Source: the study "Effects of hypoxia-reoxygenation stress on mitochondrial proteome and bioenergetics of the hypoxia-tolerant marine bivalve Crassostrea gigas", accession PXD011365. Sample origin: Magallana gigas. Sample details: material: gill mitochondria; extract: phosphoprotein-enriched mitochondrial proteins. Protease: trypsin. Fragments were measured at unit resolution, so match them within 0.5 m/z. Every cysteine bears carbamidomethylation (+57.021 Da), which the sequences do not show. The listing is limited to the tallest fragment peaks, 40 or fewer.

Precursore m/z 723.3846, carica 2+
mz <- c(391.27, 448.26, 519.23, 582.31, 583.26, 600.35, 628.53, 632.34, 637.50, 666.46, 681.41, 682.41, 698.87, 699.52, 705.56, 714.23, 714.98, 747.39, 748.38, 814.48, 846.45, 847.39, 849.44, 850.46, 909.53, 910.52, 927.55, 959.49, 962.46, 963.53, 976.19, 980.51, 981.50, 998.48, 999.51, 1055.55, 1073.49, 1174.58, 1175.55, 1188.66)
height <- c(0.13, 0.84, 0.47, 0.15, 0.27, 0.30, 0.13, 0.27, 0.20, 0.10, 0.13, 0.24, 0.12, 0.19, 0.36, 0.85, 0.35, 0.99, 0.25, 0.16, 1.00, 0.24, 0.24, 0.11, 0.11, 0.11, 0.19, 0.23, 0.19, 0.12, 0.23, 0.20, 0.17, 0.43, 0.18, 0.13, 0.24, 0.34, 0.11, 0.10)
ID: TAVTNLVDLAGSER
Estimated confidence: 0.99
Alternative assignments: none close
Modifications: none
Elemental formula: C60H104N18O23
Monoisotopic mass: 1444.7522 Da
Precursor mass error: +1.7 ppm
Explained intensity: 80%
Backbone bonds with an ion: 10 of 13
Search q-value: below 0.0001
Measured neutral mass: 1444.755 Da
Order not fixed by the main ion series: T1-A2, S12-R14
Fragment ions:
846.45 y(8)+
747.39 y(7)+
714.23 prec-H2O++
448.26 y(4)+
519.23 y(5)+
998.48 b(10)+
1174.58 y(11)+
600.35 b(6)+
583.26 b(6)-NH3+
632.34 y(6)+
748.38 y(7)+ isotope
847.39 y(8)+ isotope
682.41 b(7)-NH3+
1073.49 y(10)+
959.49 y(9)+
637.50 y(12)++
980.51 b(10)-H2O+
699.52 b(7)+
927.55 b(9)+
999.51 b(10)+ isotope
814.48 b(8)+
582.31 b(6)-H2O+
681.41 b(7)-H2O+
628.53 y(12)-H2O++
1055.55 b(11)+
391.27 y(3)+
909.53 b(9)-H2O+
1175.55 y(11)+ isotope